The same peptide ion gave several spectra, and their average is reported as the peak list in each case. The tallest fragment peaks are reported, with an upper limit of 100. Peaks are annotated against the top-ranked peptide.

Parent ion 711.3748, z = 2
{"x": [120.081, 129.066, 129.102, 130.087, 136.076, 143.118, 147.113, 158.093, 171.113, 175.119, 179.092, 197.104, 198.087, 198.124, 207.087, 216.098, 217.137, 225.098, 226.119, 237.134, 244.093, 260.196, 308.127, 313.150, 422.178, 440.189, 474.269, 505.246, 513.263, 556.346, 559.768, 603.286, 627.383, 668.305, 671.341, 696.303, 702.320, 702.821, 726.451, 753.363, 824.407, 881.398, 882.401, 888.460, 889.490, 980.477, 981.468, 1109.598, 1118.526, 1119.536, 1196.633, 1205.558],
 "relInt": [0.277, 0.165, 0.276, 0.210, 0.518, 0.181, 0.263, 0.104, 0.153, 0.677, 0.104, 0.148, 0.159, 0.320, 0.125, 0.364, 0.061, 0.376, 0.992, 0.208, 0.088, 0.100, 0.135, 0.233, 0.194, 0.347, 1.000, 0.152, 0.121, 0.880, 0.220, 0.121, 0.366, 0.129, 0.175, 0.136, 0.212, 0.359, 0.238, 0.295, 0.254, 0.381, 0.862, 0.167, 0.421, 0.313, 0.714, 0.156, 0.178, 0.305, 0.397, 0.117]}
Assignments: 147.113 y1, 260.196 y2, 556.346 y5, 627.383 y6, 726.451 y7, 1109.598 y10, 1196.633 y11, 226.119 b2, 313.150 b3, 696.303 b6, 129.102 y1-H2O, 130.087 y1-NH3, 198.124 a2, 668.305 a6, 308.127 internal-SGY, 136.076 Y immonium
What it could be:
1. PQSGYYVAPQAIK (confidence 99%)
Mods: none
Cleavages seen: 7 of 12
Protein match: Uncharacterized HTH-type transcriptional regulator YdcR (ydcR, P77730)
Taxon: Escherichia coli
Order taken from the database: P1-Q2, G4-Y6, P9-A11

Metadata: Species: Escherichia coli. Ion dissociation was performed by HCD.